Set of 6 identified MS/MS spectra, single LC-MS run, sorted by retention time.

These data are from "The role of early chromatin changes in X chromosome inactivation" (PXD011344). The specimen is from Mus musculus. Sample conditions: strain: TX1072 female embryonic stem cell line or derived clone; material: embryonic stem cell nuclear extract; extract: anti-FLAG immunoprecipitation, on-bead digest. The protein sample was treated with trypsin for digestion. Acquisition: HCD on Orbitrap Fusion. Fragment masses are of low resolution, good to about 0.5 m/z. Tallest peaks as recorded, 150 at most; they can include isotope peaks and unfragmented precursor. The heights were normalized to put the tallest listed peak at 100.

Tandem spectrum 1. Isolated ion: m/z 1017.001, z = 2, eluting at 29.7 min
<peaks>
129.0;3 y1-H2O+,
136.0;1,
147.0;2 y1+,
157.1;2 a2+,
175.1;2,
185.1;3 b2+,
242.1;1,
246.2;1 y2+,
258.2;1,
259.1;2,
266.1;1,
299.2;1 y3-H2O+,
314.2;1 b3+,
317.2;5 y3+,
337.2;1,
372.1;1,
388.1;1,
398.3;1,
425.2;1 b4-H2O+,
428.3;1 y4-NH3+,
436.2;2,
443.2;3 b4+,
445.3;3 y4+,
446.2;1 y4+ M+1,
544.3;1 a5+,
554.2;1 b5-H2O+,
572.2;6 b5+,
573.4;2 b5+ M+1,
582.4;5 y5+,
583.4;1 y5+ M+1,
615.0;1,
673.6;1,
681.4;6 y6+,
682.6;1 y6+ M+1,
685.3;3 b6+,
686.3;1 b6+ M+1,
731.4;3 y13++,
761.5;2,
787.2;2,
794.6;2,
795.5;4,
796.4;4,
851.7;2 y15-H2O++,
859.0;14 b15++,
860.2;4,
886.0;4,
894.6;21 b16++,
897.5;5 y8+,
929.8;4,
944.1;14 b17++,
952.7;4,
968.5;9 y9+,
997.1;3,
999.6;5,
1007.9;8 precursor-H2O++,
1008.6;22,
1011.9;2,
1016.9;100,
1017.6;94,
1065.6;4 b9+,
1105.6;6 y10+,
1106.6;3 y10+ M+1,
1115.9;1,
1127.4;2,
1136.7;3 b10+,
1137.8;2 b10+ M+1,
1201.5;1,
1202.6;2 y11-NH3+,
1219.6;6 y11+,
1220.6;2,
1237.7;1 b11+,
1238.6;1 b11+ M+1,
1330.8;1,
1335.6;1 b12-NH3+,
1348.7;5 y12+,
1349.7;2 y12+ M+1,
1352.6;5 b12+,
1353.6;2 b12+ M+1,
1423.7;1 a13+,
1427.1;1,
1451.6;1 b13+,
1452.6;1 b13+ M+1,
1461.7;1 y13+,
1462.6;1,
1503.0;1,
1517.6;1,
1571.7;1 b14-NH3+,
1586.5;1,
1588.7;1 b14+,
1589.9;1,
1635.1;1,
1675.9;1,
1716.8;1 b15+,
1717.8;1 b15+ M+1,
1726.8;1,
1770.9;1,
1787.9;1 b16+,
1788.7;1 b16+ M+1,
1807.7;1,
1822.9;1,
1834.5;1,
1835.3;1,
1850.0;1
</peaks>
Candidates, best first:
#1 ALEEEIENHATDVHQAVK - 99%
Matched intensity: 38%
Cleavages seen: 16 of 17

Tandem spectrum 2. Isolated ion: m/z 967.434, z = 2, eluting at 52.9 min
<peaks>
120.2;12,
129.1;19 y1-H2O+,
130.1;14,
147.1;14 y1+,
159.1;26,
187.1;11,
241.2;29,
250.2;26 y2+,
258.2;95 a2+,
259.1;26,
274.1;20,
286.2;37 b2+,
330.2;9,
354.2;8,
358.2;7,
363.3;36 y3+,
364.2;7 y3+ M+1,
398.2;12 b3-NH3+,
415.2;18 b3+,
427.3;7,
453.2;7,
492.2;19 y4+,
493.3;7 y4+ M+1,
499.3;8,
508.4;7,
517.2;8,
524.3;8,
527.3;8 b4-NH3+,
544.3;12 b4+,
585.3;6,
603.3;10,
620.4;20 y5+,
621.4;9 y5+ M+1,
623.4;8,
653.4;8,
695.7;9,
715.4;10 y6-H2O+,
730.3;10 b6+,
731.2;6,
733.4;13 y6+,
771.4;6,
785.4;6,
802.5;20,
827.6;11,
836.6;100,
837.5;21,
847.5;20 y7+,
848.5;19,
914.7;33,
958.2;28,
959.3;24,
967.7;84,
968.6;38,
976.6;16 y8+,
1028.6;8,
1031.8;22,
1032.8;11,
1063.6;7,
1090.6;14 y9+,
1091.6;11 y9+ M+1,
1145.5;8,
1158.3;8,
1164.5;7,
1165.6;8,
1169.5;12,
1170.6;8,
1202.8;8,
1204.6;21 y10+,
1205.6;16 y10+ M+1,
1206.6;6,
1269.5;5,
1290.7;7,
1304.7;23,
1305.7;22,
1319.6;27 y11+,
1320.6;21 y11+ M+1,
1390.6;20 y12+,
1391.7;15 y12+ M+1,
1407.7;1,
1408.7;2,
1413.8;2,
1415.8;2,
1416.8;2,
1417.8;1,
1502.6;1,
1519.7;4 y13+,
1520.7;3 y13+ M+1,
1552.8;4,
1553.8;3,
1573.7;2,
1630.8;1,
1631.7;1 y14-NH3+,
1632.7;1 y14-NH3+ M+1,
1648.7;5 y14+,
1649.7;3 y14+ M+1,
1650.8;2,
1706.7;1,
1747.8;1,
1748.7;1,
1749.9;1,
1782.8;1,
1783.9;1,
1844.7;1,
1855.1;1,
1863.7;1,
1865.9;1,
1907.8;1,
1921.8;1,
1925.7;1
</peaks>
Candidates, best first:
#1 WVEEADNNENLQEICK - 99%
Matched intensity: 40%
Cleavages seen: 14 of 15

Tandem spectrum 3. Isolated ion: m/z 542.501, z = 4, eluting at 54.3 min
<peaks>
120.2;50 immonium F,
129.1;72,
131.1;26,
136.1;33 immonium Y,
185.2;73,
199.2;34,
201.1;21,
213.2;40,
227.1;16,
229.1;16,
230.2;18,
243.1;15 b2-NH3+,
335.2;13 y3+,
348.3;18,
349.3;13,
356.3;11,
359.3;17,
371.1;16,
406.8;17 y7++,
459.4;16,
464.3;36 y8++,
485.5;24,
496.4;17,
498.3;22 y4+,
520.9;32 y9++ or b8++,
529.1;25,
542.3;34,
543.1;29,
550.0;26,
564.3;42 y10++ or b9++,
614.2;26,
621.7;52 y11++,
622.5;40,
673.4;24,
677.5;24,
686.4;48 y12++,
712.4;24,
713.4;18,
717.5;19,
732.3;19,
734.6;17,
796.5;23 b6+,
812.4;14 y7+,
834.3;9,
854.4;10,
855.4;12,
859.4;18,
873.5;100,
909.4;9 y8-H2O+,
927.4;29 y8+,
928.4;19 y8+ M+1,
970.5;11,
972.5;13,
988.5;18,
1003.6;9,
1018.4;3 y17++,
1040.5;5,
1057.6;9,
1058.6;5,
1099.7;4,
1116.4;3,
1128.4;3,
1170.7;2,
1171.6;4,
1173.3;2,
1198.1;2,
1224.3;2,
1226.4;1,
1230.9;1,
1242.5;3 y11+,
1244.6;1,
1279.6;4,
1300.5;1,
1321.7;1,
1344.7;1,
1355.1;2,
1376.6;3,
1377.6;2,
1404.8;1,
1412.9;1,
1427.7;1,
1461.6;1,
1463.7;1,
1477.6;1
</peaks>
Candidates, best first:
#1 MKELFFEDSIDDAKYCGR - 99%
Matched intensity: 31%
Cleavages seen: 7 of 17

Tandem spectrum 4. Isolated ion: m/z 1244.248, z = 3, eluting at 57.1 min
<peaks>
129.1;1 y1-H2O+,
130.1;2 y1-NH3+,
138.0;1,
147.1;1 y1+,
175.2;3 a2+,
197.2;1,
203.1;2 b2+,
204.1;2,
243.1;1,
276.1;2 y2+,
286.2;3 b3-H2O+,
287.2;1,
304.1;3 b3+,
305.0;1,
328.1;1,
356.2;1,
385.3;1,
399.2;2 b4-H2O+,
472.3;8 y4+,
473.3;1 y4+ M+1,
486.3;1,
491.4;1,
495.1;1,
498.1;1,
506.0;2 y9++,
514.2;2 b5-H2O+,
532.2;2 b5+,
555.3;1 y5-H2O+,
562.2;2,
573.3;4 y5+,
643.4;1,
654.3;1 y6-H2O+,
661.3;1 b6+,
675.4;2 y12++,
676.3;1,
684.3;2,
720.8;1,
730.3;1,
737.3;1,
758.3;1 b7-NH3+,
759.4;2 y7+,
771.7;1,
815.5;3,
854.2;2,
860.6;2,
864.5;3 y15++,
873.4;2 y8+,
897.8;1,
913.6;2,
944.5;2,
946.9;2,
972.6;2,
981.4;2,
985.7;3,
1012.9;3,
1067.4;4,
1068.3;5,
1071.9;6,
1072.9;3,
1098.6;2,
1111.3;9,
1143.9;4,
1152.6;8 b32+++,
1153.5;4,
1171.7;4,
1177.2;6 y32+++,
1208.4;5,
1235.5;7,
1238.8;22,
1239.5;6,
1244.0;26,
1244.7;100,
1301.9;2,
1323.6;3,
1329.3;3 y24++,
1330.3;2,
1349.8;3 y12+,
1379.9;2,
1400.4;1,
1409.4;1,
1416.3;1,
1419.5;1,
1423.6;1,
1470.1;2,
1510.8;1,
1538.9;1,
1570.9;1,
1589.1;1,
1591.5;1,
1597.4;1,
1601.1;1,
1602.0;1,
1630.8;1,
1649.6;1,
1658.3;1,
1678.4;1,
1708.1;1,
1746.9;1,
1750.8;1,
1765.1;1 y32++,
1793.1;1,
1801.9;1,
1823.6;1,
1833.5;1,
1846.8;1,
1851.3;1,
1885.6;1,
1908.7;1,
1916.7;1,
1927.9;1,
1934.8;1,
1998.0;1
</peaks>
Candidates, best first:
#1 MATLDENGNQNEASRPGFAFCQPLEHNSVTPVEK - 99%
Matched intensity: 21%
Cleavages seen: 14 of 33

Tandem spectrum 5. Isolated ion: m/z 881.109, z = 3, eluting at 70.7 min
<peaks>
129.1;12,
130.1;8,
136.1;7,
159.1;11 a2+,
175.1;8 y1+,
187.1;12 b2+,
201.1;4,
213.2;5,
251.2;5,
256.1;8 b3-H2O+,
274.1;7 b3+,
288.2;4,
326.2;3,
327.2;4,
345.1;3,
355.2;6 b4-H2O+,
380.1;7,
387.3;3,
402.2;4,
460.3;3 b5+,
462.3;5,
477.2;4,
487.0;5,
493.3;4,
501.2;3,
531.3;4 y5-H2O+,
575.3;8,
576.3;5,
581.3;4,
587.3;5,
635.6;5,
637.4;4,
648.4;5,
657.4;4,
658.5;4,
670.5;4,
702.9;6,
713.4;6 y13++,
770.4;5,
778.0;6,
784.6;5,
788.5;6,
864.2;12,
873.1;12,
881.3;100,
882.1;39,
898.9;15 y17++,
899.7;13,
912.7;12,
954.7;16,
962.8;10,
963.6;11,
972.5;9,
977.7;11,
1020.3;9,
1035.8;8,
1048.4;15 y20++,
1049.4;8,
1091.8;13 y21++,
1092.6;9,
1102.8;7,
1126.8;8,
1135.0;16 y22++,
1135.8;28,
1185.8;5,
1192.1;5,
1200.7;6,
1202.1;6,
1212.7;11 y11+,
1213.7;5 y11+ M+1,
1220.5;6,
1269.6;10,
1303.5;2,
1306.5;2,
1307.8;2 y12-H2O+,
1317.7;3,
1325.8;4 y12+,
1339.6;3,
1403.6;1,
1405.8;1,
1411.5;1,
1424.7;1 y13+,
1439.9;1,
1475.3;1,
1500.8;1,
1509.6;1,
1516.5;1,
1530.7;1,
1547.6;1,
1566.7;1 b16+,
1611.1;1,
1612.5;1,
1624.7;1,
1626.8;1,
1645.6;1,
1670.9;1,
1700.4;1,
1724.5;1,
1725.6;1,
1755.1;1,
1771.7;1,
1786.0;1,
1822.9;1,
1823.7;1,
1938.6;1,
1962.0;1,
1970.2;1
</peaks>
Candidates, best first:
#1 ADSVSSGLQAGDEVIHINEVALSSSR - 90%
Matched intensity: 21%
Cleavages seen: 11 of 25

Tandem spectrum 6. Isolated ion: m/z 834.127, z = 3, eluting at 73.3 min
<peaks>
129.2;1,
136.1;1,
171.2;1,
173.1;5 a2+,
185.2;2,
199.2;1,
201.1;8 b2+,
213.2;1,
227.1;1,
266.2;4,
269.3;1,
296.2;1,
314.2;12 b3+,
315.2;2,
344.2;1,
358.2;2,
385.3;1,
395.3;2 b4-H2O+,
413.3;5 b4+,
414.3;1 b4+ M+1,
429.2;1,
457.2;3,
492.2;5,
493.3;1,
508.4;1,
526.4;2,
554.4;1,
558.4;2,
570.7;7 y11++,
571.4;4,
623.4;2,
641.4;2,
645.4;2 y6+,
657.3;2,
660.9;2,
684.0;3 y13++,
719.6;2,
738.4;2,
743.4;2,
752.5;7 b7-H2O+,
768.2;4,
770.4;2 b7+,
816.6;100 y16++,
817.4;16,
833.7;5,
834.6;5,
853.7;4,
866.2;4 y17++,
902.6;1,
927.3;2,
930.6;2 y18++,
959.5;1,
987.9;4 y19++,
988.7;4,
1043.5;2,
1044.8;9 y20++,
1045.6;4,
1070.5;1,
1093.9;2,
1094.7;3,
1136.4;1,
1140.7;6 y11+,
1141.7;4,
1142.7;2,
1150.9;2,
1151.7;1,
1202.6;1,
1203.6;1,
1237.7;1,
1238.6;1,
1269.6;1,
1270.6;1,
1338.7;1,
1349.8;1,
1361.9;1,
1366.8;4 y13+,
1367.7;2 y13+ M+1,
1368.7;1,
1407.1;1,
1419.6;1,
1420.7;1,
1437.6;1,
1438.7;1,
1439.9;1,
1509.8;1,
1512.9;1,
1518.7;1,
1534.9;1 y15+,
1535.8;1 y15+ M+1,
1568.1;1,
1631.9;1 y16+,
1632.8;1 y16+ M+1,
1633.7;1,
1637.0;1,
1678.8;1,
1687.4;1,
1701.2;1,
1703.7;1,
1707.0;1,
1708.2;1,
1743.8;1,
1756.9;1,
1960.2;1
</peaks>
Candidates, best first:
#1 SLLVLDEVPPAPEPPTSISPASRK - 99%
Matched intensity: 60%
Cleavages seen: 11 of 23